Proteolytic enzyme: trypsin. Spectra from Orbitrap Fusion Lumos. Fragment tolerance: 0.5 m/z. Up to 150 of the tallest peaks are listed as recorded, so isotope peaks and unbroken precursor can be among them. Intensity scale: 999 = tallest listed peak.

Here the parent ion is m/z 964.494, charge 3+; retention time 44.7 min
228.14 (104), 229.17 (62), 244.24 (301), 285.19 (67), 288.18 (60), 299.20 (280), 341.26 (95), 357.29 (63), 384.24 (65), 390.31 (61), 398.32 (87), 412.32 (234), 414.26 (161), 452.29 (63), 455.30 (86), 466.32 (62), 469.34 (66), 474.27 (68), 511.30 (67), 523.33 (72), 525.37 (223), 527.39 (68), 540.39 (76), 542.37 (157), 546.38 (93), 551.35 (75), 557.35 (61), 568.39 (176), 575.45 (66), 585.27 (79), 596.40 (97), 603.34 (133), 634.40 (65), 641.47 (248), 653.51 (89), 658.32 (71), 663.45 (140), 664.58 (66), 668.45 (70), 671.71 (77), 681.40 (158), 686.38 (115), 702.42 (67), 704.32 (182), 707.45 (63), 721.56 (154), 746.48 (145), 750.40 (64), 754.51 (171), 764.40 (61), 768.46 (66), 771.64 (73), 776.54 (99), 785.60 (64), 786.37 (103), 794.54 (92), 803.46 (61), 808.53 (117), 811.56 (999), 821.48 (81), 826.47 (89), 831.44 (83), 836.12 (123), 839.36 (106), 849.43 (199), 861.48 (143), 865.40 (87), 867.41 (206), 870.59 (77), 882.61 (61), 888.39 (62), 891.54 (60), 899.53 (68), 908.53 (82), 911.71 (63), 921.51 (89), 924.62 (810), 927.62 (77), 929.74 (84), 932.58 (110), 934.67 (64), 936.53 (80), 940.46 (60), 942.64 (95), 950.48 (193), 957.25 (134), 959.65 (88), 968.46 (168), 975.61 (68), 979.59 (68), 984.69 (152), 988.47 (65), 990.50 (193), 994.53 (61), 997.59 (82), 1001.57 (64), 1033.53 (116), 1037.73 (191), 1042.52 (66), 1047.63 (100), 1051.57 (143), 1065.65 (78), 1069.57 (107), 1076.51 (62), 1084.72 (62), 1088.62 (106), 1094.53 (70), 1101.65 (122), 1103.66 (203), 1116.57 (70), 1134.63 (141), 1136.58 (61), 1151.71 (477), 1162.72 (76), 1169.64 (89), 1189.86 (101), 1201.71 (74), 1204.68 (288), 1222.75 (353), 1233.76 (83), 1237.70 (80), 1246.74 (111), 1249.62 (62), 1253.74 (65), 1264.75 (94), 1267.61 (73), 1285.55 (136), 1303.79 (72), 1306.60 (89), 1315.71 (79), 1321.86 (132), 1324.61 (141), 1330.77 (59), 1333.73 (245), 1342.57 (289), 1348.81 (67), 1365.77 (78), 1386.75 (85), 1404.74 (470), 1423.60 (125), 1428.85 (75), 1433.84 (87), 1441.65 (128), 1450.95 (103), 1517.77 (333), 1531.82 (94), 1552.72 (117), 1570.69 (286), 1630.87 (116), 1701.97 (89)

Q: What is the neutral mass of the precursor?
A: The neutral mass is 2890.460 Da, from (m/z − 1.00728) × 3.

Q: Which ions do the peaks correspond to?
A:
y(2) 244.24
y(3) 357.29
y(4) 414.26
y(5) 542.37
y(6) 641.47
y(7) 754.51
y(8) 811.56
y(9) 924.62
y(10) 1037.73
y(11) 1151.71
y(12) 1222.75
y(13) 1321.86
y(14) 1450.95
y(17)++ 861.48
b(2) 288.18
b(4) 474.27
b(5) 603.34
b(6) 704.32
b(7) 867.41
b(8) 968.46
b(11) 1285.55
b(12) 1342.57
b(13) 1441.65
b(13)++ 721.56
b(14) 1570.69
b(18)++ 984.69
y(5)-NH3 525.37
y(8)-NH3 794.54
y(14)-NH3 1433.84
b(5)-H2O 585.27
b(13)-H2O 1423.60
b(14)-H2O 1552.72
b(15)-H2O++ 826.47
b(25)-H2O++ 1315.71
a(7) 839.36
a(8) 940.46
b(9) or b(20)++ 1069.57
b(12)-H2O or b(25)++ 1324.61

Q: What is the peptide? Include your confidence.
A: {"WTADETYTTTDGVEVANLIGIVQGLPK": "very strong"}